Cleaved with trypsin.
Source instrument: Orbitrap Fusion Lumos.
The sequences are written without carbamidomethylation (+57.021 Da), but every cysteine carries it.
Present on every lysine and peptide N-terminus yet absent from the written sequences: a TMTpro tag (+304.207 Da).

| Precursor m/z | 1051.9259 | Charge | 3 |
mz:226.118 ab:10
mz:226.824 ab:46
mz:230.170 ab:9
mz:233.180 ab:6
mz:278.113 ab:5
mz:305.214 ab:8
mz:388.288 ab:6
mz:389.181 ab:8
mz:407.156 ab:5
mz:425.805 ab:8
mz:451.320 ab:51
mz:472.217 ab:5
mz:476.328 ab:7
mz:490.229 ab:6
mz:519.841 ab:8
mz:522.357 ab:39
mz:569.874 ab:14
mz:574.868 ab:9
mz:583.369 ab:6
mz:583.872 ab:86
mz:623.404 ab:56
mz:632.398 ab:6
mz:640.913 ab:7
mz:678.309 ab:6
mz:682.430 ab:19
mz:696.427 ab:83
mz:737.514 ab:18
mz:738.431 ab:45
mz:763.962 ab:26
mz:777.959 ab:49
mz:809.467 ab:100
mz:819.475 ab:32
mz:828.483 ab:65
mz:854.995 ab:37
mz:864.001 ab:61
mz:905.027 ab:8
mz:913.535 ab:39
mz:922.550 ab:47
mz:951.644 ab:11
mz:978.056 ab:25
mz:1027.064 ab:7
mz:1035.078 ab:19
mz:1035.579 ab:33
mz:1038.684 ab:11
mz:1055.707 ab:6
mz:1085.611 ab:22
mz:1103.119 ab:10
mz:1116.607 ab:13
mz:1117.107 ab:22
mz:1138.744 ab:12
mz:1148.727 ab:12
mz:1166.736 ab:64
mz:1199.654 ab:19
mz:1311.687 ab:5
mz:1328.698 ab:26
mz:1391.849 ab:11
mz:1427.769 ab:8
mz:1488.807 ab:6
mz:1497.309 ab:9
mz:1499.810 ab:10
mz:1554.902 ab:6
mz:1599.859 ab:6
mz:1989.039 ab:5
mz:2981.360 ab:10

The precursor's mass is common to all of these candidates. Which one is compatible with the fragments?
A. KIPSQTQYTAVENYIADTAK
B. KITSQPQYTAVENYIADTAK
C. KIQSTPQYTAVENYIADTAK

B fits best.

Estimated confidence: confident
Assigned peaks: y1+ (451.320); y2+ (522.357); y3+ (623.404); y4+ (738.431); y5+ (809.467); y6+ (922.550); y7+ (1085.611); y8+ (1199.654); y9+ (1328.698); y10+ (1427.769); y12+ (1599.859); b1+ (737.514); b2++ (425.805); b3+ (951.644); b3++ (476.328); b4+ (1038.684); b4++ (519.841); b5+ (1166.736); b5++ (583.872); b6++ (632.398); b7+ (1391.849); b7++ (696.427); b8+ (1554.902); b8++ (777.959); b9++ (828.483); b10++ (864.001); b11++ (913.535); b12++ (978.056); b13++ (1035.078); b14++ (1116.607); b5-H2O+ (1148.727); b5-H2O++ (574.868); b9-H2O++ (819.475); b10-H2O++ (854.995); b11-NH3++ (905.027); a5+ (1138.744); internal QP (226.118); internal NY (278.113); internal PQY (389.181); internal ENY (407.156); internal PQYT (490.229); whole tag (305.214); b13++ M+1 (1035.579); b14++ M+1 (1117.107)